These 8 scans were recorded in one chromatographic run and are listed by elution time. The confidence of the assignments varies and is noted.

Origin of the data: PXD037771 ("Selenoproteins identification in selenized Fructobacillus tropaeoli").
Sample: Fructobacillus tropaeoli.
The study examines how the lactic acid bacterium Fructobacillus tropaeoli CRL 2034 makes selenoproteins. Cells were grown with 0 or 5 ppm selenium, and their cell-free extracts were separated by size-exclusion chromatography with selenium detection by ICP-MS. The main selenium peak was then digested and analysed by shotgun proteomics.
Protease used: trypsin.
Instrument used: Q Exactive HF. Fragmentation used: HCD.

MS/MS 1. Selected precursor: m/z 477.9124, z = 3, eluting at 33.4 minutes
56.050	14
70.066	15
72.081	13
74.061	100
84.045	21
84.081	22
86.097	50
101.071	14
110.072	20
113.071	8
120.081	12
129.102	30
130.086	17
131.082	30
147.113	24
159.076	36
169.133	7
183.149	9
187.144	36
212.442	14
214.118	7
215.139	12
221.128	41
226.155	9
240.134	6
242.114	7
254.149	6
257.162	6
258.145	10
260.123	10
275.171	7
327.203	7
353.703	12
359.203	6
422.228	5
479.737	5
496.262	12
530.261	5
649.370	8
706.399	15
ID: TGTLTN[Deamidated]GHFQVQK [confident]
Molecular formula: C62H98N18O21
Calculated mass: 1430.7154 Da
Backbone bonds with an ion: 8 of 12
Organism: Fructobacillus tropaeoli
Order not shown by the fragments: T1-G2, G7-H8, F9-V11
Assignments: 147.113 (y1); 74.061 (y1++); 275.171 (y2); 649.370 (y5); 422.228 (y7++); 479.737 (y8++); 530.261 (y9++); 159.076 (b2); 260.123 (b3); 129.102 (y1-H2O); 130.086 (y1-NH3); 257.162 (y2-H2O); 258.145 (y2-NH3); 242.114 (b3-H2O); 131.082 (a2); 187.144 (int TL-CO); 215.139 (int TL); 72.081 (immonium V); 84.045 (immonium Q-NH3); 84.081 (immonium K-NH3); 86.097 (immonium L/I); 101.071 (immonium Q); 110.072 (immonium H); 120.081 (immonium F)

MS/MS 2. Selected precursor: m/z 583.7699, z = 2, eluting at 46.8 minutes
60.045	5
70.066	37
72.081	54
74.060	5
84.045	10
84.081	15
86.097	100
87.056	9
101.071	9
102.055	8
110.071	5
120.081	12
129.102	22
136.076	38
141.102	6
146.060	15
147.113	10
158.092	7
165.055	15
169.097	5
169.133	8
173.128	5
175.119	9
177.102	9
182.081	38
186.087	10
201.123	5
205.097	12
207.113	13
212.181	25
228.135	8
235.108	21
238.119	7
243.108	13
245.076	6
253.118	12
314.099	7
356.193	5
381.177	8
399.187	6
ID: EDSINQLNAY [tentative]
Assignments: 182.081 (y1); 253.118 (y2); 245.076 (b2); 235.108 (y2-H2O); 314.099 (b3-H2O); 102.055 (a1); 356.193 (int INQ); 60.045 (immonium S); 84.045 (immonium E-H2O); 86.097 (immonium L/I); 87.056 (immonium N); 101.071 (immonium Q); 136.076 (immonium Y)

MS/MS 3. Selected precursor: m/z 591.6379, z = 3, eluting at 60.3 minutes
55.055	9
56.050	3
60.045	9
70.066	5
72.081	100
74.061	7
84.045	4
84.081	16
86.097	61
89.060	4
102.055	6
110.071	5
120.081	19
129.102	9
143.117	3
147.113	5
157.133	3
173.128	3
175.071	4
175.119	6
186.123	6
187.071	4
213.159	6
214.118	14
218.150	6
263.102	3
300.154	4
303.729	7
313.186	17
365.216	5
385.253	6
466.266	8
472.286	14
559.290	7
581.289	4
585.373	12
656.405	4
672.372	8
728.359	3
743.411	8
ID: KMLADLAVSDFDTFAK picked at isotope +1 [confident]
Molecular formula: C80H126N18O25S
Calculated mass: 1770.8862 Da
Backbone bonds with an ion: 9 of 15
Organism: Fructobacillus tropaeoli
Order not shown by the fragments: K1-D5, V8-D10
Assignments: 147.113 (y1); 74.061 (y1++); 218.150 (y2); 365.216 (y3); 466.266 (y4); 581.289 (y5); 728.359 (y6); 559.290 (b5); 672.372 (b6); 743.411 (b7); 129.102 (y1-H2O); 187.071 (int AD); 263.102 (int DF); 300.154 (int LAD); 60.045 (immonium S); 72.081 (immonium V); 84.081 (immonium K-NH3); 86.097 (immonium L/I); 120.081 (immonium F)

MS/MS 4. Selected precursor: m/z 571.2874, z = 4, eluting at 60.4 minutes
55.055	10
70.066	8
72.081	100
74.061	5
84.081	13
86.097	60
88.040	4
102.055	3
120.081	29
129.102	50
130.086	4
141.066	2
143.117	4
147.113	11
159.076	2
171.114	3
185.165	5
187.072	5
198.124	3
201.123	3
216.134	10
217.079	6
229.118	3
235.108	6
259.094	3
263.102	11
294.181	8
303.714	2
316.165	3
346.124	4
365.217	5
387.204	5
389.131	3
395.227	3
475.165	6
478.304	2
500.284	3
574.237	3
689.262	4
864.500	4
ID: TDEEVDLVADDSKPFAALAFK picked at isotope +1 [confident]
Molecular formula: C102H157N23O36
Calculated mass: 2280.1162 Da
Backbone bonds with an ion: 10 of 20
Organism: Fructobacillus tropaeoli
Order not shown by the fragments: T1-D2, L7-K13, P14-A17
Assignments: 147.113 (y1); 74.061 (y1++); 294.181 (y2); 365.217 (y3); 478.304 (y4); 864.500 (y8); 217.079 (b2); 346.124 (b3); 475.165 (b4); 574.237 (b5); 689.262 (b6); 129.102 (y1-H2O); 130.086 (y1-NH3); 143.117 (int VA-CO); 159.076 (int AD-CO); 171.114 (int VA); 187.072 (int AD); 198.124 (int SK-H2O); 201.123 (int EV-CO); 216.134 (int SK); 229.118 (int EV); 259.094 (int EE); 316.165 (int PFA); 387.204 (int PFAA); 389.131 (int ADDS); 500.284 (int PFAAL); 70.066 (immonium P); 72.081 (immonium V); 84.081 (immonium K-NH3); 86.097 (immonium L/I); 88.040 (immonium D); 102.055 (immonium E); 120.081 (immonium F)

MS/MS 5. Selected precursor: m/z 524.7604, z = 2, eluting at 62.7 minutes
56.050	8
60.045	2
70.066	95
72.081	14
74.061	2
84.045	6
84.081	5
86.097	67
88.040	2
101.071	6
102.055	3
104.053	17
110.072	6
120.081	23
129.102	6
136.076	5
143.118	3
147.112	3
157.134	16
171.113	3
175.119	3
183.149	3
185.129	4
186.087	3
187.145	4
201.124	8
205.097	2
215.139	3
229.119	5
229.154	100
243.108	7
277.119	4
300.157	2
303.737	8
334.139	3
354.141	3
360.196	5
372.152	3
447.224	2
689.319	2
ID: LGFEGGQMPL [tentative]
Assignments: 229.154 (y2); 360.196 (y3); 171.113 (b2); 447.224 (b4); 689.319 (b7); 143.118 (a2); 186.087 (int GQ); 205.097 (int GF); 243.108 (int GGQ); 277.119 (int FE); 334.139 (int GFE); 372.152 (int EGGQ); 70.066 (immonium P); 84.045 (immonium E-H2O); 86.097 (immonium L/I); 101.071 (immonium Q); 102.055 (immonium E); 104.053 (immonium M); 120.081 (immonium F)

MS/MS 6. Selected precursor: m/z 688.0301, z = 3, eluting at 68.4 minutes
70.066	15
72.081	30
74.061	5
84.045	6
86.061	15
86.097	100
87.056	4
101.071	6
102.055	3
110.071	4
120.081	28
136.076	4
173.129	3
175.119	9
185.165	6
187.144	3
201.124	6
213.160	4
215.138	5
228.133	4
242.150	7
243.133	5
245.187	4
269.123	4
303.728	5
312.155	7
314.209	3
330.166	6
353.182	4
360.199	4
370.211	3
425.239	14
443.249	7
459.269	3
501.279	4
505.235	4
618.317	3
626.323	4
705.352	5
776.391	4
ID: QQLQQFLNATLASIQSDR picked at isotope +1 [fairly confident]
Molecular formula: C88H145N27O30
Calculated mass: 2060.0651 Da
Backbone bonds with an ion: 7 of 17
Order not shown by the fragments: Q1-L3, F6-L11, Q15-D17
Assignments: 175.119 (y1); 505.235 (y4); 618.317 (y5); 705.352 (y6); 353.182 (y6++); 776.391 (y7); 370.211 (b3); 626.323 (b5); 101.071 (a1); 173.129 (int SI-CO); 187.144 (int TL-CO); 201.124 (int SI); 215.138 (int TL); 228.133 (int LN); 242.150 (int QL); 74.061 (immonium T); 84.045 (immonium Q-NH3); 86.097 (immonium L/I); 87.056 (immonium N); 120.081 (immonium F)

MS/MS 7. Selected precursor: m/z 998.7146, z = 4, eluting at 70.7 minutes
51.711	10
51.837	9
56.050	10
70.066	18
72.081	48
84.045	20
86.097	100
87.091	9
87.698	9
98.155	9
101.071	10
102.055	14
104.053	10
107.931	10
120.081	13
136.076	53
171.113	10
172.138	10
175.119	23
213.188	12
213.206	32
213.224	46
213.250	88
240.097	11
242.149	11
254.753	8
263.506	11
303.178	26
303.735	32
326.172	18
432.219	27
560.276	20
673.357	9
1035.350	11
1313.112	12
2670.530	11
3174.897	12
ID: LSDTYGFPVELTEEQAEDAGLSVDMAGYQEALQEQR picked at isotope +2 [tentative]
Assignments: 175.119 (y1); 303.178 (y2); 432.219 (y3); 560.276 (y4); 673.357 (y5); 171.113 (int GL); 242.149 (int LQ); 326.172 (int PVE); 70.066 (immonium P); 72.081 (immonium V); 84.045 (immonium E-H2O); 86.097 (immonium L/I); 101.071 (immonium Q); 102.055 (immonium E); 104.053 (immonium M); 120.081 (immonium F); 136.076 (immonium Y)

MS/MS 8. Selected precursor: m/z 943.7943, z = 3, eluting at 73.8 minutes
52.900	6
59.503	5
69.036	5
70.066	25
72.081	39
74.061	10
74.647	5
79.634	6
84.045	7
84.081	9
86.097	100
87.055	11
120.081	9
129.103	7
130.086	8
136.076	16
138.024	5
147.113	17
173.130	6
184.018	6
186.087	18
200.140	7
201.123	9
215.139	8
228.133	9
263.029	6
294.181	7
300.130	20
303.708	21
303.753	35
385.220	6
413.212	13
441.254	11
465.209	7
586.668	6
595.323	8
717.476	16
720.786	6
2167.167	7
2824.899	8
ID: ANNLSIVDPYGEITSAVDLGNEDFFK picked at isotope +1 [tentative]
Assignments: 147.113 (y1); 74.061 (y1++); 294.181 (y2); 441.254 (y3); 186.087 (b2); 300.130 (b3); 413.212 (b4); 129.103 (y1-H2O); 130.086 (y1-NH3); 595.323 (b6-H2O); 385.220 (a4); 173.130 (int LS-CO); 200.140 (int NL-CO); 201.123 (int LS); 215.139 (int IT); 228.133 (int NL); 70.066 (immonium P); 72.081 (immonium V); 84.045 (immonium E-H2O); 84.081 (immonium K-NH3); 86.097 (immonium L/I); 87.055 (immonium N); 120.081 (immonium F); 136.076 (immonium Y)